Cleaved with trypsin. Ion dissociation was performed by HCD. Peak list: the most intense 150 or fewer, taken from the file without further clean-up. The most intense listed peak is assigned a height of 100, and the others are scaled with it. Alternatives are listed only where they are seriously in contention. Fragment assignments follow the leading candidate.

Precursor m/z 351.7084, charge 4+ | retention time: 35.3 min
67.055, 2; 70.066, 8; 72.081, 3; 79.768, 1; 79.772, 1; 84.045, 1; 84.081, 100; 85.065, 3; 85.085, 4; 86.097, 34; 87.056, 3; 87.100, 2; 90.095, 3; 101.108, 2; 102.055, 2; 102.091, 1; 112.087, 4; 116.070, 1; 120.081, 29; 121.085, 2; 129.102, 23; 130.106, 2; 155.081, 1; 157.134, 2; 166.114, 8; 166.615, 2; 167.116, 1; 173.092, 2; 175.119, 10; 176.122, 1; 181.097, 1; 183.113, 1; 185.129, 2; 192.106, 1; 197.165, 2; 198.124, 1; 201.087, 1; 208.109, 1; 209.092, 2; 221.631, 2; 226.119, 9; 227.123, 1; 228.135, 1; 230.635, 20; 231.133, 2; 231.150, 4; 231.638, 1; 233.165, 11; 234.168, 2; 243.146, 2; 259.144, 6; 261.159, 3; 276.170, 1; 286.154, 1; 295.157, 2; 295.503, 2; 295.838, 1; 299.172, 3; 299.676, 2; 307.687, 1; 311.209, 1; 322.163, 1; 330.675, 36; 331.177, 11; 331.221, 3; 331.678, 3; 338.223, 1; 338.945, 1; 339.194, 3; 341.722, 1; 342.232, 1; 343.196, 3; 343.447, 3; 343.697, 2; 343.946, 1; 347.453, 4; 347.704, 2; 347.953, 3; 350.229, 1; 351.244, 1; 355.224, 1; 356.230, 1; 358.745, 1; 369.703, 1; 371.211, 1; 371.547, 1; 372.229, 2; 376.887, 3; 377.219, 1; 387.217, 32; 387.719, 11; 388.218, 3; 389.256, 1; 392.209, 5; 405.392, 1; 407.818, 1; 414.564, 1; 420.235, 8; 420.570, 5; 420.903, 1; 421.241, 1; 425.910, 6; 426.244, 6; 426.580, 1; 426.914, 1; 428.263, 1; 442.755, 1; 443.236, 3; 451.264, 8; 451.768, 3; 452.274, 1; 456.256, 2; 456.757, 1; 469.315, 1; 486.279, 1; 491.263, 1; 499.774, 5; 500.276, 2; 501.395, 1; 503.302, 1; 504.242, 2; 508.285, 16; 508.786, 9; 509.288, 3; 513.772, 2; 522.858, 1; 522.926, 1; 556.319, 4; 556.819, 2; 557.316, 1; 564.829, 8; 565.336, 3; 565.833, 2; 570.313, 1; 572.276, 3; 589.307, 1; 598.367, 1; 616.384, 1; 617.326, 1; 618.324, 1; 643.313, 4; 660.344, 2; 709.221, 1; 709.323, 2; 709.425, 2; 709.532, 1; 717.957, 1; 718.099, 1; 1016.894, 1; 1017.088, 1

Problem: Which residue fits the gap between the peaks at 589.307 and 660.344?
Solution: A gap of 71.037 fits alanine (A), residue mass 71.037.

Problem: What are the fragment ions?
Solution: 175.12 [y(1) +R] | 331.22 [y(2) +R] | 166.11 [y(2)++] | 230.64 [y(3)++ +E] | 589.31 [y(4) +E] | 295.16 [y(4)++] | 660.34 [y(5) +A] | 330.68 [y(5)++] | 387.22 [y(6)++ +L] | 451.26 [y(7)++ +K] | 508.29 [y(8)++ +N] | 339.19 [y(8)+++] | 564.83 [y(9)++ +L] | 376.89 [y(9)+++] | 425.91 [y(10)+++ +F] | 276.17 [b(2) +KF] | 389.26 [b(3) +L] | 503.30 [b(4) +N] | 443.24 [y(3)-NH3] | 221.63 [y(3)-H2O++] | 572.28 [y(4)-NH3] | 286.15 [y(4)-H2O++] | 643.31 [y(5)-NH3] | 322.16 [y(5)-NH3++] | 442.76 [y(7)-NH3++] | 499.77 [y(8)-NH3++] | 556.32 [y(9)-NH3++] | 259.14 [b(2)-NH3] | 372.23 [b(3)-NH3] | 243.15 [b(4)-H2O++] | 307.69 [b(5)-NH3++] | 101.11 [a(1)] | 347.45 [precursor-NH3++++] | 157.13 [int LA-CO] | 173.09 [int AE-CO] | 185.13 [int LA] | 201.09 [int AE] | 228.14 [int LN] | 233.17 [int FL-CO] | 261.16 [int FL] | 356.23 [int LNK] | 469.32 [int LNKL] | 84.05 [immonium E-H2O] | 84.08 [immonium K-NH3] | 86.10 [immonium L/I] | 87.06 [immonium N] | 102.06 [immonium E] | 112.09 [immonium R-NH3] | 120.08 [immonium F] | 85.09 [immonium K-NH3 M+1] | 87.10 [immonium L/I M+1] | 121.09 [immonium F M+1] | 166.62 [y(2)++ M+1] | 167.12 [y(2)++ M+2] | 176.12 [y(1) M+1] | 234.17 [int FL-CO M+1] | 331.18 [y(5)++ M+1] | 331.68 [y(5)++ M+2] | 347.70 [precursor-NH3++++ M+1] | 347.95 [precursor-NH3++++ M+2] | 377.22 [y(9)+++ M+1] | 387.72 [y(6)++ M+1] | 388.22 [y(6)++ M+2] | 426.24 [y(10)+++ M+1] | 426.58 [y(10)+++ M+2] | 426.91 [y(10)+++ M+3] | 451.77 [y(7)++ M+1] | 452.27 [y(7)++ M+2] | 500.28 [y(8)-NH3++ M+1] | 508.79 [y(8)++ M+1] | 509.29 [y(8)++ M+2] | 556.82 [y(9)-NH3++ M+1] | 557.32 [y(9)-NH3++ M+2] | 565.34 [y(9)++ M+1] | 565.83 [y(9)++ M+2]

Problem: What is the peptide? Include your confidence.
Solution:
* KFLNKLAEERR, very high

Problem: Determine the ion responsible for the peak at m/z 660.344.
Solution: Peak m/z 660.344 -> y(5): the last 5 residues (AEERR), charge 1+.